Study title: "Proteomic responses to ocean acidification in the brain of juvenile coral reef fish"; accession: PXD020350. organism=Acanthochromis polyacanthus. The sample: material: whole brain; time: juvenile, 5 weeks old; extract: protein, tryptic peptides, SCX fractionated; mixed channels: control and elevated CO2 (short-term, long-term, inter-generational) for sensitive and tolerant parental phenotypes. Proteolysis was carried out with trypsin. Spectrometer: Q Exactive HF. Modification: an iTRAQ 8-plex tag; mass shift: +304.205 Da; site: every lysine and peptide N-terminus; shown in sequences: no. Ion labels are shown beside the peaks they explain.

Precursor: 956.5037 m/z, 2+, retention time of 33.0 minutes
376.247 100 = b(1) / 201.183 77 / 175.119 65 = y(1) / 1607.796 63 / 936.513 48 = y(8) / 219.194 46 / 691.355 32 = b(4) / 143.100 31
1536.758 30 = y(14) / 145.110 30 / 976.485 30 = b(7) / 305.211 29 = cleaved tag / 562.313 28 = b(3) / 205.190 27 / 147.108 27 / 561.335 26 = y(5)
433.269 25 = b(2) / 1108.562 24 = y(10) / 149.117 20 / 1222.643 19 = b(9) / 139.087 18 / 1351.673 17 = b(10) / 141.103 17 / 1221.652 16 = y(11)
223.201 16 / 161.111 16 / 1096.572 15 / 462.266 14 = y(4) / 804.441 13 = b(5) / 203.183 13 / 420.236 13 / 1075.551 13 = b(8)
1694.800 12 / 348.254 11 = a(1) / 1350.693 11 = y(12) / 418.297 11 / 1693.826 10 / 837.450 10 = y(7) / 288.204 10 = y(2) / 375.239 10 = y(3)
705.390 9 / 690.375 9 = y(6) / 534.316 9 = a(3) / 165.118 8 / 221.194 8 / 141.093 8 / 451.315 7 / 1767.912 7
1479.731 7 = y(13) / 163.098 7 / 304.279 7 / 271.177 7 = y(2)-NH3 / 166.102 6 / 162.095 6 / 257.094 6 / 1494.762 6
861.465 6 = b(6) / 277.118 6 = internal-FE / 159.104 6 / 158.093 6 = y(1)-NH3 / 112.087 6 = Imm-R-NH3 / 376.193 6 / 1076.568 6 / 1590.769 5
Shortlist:
- AGEELGDVFEVSSIR	99%
Molecular formula: C76[13C]7H134N21[15N]O29; Calculated monoisotopic mass: 1910.9892 Da; Cleavages seen: 14 of 14; Protein: Zgc:152830 (A0A3Q1FQX3); Species: Acanthochromis polyacanthus; Neutral mass: 1910.993 Da; Residues the ladder does not order: none